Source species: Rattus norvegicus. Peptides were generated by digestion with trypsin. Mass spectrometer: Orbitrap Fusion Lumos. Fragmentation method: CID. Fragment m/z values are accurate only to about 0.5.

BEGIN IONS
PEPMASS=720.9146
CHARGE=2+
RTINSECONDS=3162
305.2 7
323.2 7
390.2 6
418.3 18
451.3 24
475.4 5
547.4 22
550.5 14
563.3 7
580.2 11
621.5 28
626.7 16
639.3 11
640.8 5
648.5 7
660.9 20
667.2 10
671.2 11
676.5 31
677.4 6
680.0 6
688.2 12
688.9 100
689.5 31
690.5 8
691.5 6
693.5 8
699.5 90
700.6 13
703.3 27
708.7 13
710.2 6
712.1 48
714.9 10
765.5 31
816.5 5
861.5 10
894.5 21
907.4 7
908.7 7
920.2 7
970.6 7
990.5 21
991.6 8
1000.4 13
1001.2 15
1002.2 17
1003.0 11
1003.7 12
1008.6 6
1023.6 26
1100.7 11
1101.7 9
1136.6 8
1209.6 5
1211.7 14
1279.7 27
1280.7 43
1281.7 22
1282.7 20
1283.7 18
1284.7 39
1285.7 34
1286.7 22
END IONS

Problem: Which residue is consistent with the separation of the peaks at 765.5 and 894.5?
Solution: Subtraction gives 129.0, which matches the residue mass of glutamate (E) (129.0).

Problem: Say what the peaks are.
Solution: 451.3 -> y1; 765.5 -> y4; 894.5 -> y5; 1023.6 -> y6; 418.3 -> b1; 547.4 -> b2; 676.5 -> b3; 861.5 -> b5; 990.5 -> b6; 563.3 -> y2-NH3; 390.2 -> a1; 648.5 -> a3; 712.1 -> precursor-H2O++; 677.4 -> b3 13C; 991.6 -> b6 13C

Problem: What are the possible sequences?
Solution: {"(+304.21)-LEEGQEK(+304.21)": "very high, 99%"}

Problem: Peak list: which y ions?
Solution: y1, y4, y5 and y6.

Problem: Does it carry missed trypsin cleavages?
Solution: Missed sites: 0.

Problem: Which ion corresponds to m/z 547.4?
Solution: m/z 547.4 is b2: the first 2 residues (LE), charge 1+.